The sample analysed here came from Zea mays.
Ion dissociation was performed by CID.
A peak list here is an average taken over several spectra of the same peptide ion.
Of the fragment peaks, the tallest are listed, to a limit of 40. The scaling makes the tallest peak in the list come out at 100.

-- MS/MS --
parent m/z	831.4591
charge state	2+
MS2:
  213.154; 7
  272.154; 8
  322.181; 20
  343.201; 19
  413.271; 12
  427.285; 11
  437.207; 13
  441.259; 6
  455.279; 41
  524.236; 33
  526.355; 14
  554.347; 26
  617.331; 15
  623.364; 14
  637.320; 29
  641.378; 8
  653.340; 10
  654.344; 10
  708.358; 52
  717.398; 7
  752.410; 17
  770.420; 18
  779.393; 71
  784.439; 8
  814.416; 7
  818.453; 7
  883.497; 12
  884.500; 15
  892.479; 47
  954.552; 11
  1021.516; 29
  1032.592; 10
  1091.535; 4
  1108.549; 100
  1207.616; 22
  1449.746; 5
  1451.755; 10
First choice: LVELVSEIAAISDFR
Est. probability: 99%
PTMs: none | Calculated mass: 1660.9036 Da | Share of listed intensity explained: 81% | Order not shown by the fragments: L1-V2, E3-L4, F14-R15
Identified fragments: 213.154 -> b2, 272.154 -> internal AIS, 322.181 -> y2, 427.285 -> a4, 437.207 -> y3, 441.259 -> internal VELV, 455.279 -> b4, 524.236 -> y4, 526.355 -> a5, 554.347 -> b5, 623.364 -> b6-H2O, 637.320 -> y5, 641.378 -> b6, 708.358 -> y6, 752.410 -> b7-H2O, 770.420 -> b7, 779.393 -> y7, 883.497 -> b8, 892.479 -> y8, 1021.516 -> y9, 1108.549 -> y10, 1207.616 -> y11, 1449.746 -> y13